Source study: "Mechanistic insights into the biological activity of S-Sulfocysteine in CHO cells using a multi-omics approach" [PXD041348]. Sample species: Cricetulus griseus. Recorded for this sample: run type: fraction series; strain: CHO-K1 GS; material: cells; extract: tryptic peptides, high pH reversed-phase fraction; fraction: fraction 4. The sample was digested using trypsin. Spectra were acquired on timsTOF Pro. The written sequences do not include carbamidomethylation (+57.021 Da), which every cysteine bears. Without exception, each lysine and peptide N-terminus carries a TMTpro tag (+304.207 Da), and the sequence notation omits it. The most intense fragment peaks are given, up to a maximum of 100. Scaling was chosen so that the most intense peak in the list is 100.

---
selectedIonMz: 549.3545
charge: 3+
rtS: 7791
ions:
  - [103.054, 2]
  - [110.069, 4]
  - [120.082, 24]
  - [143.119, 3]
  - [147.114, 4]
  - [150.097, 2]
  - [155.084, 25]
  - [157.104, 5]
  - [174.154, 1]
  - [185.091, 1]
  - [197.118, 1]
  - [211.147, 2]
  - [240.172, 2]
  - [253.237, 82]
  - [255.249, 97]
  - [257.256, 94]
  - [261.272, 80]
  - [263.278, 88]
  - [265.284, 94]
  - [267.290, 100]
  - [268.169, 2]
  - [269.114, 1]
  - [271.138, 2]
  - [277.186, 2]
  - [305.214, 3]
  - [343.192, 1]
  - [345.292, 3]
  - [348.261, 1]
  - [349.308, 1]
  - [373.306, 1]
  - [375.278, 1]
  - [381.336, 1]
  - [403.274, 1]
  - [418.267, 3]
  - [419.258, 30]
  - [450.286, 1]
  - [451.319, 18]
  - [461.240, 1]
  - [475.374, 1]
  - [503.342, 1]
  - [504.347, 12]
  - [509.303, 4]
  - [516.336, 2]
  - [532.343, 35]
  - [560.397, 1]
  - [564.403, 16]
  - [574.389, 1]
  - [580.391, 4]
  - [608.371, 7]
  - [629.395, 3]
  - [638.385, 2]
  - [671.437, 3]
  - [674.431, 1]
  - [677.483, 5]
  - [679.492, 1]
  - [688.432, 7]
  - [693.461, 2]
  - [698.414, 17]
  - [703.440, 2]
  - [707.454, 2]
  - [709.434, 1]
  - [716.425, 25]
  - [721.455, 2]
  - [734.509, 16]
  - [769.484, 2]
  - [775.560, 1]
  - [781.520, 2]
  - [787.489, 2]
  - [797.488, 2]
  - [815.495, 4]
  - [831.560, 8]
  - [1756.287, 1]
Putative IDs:
1. NLPSVPGLLK (0.99)
Mods: only the fixed ones
Elemental formula: C64[13C]14H134N14[15N]4O19
Calculated mass: 1645.0424 Da
Bonds covered: 9 of 9
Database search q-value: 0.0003
Assigned peaks:
305.214  whole tag
419.258  b1
451.319  y1
504.347  a2
532.343  b2
564.403  y2
629.395  b3
677.483  y3
688.432  a4
698.414  b4-H2O
716.425  b4
734.509  y4
797.488  b5-H2O
815.495  b5
831.560  y5